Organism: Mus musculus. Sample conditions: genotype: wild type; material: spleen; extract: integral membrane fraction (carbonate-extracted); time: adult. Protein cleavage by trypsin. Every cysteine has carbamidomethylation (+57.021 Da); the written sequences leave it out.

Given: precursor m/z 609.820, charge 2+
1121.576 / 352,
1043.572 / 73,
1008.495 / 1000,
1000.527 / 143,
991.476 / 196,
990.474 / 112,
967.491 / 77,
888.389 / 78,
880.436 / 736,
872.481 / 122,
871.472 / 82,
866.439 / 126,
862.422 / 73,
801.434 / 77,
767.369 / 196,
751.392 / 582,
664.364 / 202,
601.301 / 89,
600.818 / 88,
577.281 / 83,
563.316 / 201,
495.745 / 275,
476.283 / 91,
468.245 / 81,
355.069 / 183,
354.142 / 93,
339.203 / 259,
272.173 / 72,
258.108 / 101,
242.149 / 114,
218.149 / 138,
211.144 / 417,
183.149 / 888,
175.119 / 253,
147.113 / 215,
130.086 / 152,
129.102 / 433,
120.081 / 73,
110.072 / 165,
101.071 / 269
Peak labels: 175.119 is y1; 476.283 is y4; 563.316 is y5; 664.364 is y6; 751.392 is y7; 880.436 is y8; 1008.495 is y9; 1121.576 is y10; 211.144 is b2; 339.203 is b3; 468.245 is b4; 862.422 is y8-H2O; 991.476 is y9-NH3; 495.745 is y9-H2O 2+; 183.149 is a2; 600.818 is precursor-H2O 2+; 601.301 is precursor-NH3 2+; 242.149 is int(LQ); 258.108 is int(QE); 101.071 is imm. Q
Rank 1: PLQESTSSTLR 99%
PTMs: none
Chemical formula: C50H87N15O20
Theoretical neutral mass: 1217.6252 Da
Explained intensity: 70%
Backbone bonds with an ion: 8 of 10
Neutral mass: 1217.625 Da
Residues the ladder does not order: S8-L10